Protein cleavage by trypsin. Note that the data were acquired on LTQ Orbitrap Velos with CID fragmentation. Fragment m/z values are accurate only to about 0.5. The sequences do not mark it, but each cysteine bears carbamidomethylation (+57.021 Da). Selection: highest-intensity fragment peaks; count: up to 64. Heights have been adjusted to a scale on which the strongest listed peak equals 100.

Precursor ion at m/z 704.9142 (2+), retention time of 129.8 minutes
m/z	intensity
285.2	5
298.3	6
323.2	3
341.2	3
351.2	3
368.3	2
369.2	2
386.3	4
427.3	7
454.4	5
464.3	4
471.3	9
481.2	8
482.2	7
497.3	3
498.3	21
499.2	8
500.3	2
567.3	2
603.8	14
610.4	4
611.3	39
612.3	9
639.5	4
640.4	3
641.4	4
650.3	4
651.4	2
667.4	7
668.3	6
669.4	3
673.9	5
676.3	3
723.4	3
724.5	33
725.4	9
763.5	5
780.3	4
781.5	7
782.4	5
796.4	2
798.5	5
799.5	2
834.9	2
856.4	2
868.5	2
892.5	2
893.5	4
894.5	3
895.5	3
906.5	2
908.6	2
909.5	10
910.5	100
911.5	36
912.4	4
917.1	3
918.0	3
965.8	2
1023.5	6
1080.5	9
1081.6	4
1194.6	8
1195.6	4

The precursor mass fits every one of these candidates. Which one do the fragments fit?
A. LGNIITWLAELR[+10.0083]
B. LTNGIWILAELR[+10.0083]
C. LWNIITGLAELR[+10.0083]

It is B, LTNGIWILAELR[+10.0083]. Counting the matched b and y ions gives 8 for A, 11 for B and 8 for C.

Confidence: almost certain, 99%
Annotation: 298.3 -> y2; 369.2 -> b4-NH3; 386.3 -> b4; 427.3 -> y3; 471.3 -> a5; 498.3 -> y4; 499.2 -> b5; 500.3 -> b5 M+1; 611.3 -> y5; 612.3 -> y5 M+1; 667.4 -> b6-H2O; 724.5 -> y6; 725.4 -> y6 M+1; 780.3 -> b7-H2O; 798.5 -> b7; 799.5 -> b7 M+1; 892.5 -> y7-H2O; 910.5 -> y7; 1023.5 -> y8; 1080.5 -> y9; 1081.6 -> y9 M+1; 1194.6 -> y10; 1195.6 -> y10 M+1